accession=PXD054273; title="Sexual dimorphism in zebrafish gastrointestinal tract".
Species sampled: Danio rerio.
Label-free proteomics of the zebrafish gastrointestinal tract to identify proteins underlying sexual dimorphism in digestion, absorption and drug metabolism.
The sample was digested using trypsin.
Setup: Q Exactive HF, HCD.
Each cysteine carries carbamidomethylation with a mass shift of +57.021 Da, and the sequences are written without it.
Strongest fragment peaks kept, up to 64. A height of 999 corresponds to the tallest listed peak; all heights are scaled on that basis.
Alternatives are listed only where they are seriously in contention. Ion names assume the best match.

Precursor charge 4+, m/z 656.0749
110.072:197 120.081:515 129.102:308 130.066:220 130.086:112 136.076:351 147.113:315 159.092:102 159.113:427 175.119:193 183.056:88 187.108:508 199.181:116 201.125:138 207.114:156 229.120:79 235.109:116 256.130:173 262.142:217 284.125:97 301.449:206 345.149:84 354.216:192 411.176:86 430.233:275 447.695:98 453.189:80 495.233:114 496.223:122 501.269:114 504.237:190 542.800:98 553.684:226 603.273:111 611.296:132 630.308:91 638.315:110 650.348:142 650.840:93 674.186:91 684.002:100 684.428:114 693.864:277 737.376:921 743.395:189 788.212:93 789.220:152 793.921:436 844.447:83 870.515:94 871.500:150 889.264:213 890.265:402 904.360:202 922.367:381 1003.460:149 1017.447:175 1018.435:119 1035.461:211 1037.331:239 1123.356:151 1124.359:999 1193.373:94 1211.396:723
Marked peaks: 110.072 = imm(H), 120.081 = imm(F), 129.102 = y1-H2O, 130.086 = y1-NH3, 136.076 = imm(Y), 147.113 = y1, 262.142 = y2, 284.125 = internal-PAD, 430.233 = y4, 501.269 = y5, 630.308 = y6, 650.348 = y12++, 693.864 = y13++, 737.376 = y14++, 743.395 = y7, 793.921 = y15++, 871.500 = y8, 904.360 = b8-H2O, 922.367 = b8, 1017.447 = b9-H2O, 1018.435 = b9-NH3, 1035.461 = b9
Proposed sequence: YDFHTGNSLISSGEEIKLEAPADK
Estimated confidence: near certain
Competing matches: none
PTMs: none | Theoretical neutral mass: 2620.2657 Da | Precursor mass error: +1.8 ppm | Matched intensity: 42% | Backbone bonds with an ion: 12 of 23 | Protein match: Lysosomal alpha-glucosidase isoform X1 (gaa2, A0A8M3AXU8) | Position in protein: 805-828 | Protein's organism: Danio rerio | Measured neutral mass: 2620.270 Da | Order not shown by the fragments: Y1-S8, G13-I16, P21-A22